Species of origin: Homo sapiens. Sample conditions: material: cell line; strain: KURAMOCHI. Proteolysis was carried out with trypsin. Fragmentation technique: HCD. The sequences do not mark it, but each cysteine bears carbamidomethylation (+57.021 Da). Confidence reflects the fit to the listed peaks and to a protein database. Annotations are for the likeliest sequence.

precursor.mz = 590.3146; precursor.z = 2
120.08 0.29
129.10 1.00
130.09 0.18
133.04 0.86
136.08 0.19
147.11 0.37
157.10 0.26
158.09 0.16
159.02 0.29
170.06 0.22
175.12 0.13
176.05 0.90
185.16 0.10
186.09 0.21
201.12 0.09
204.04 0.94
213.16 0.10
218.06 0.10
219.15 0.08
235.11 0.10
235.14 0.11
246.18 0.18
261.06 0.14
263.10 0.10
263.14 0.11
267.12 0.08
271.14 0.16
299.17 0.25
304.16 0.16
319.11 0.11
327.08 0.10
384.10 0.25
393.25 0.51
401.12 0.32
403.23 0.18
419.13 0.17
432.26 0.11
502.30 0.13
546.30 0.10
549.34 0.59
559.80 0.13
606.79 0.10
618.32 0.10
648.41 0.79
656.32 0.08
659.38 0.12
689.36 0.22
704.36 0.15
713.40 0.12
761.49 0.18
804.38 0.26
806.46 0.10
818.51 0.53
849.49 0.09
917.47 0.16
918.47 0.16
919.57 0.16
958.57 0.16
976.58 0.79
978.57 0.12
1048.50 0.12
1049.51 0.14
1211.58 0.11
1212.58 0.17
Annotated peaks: 147.11 y1, 246.18 y2, 393.25 y3, 549.34 y5, 648.41 y6, 761.49 y7, 818.51 y8, 919.57 y9, 976.58 y10, 204.04 b1, 261.06 b2, 419.13 b4, 129.10 y1-H2O, 130.09 y1-NH3, 958.57 y10-H2O, 401.12 b4-H2O, 176.05 a1, 157.10 VG internal, 185.16 IV-CO internal, 213.16 IV internal, 304.16 GVF internal, 403.23 VGVF internal, 120.08 imm F, 133.04 imm C(cam)
Leading candidate: (+43.01)-CGTGIVGVFVK
P(correct): 99%
Calculated monoisotopic mass: 1178.6118 Da
Explained intensity: 64%
Organism: Homo sapiens
Observed mass: 1178.615 Da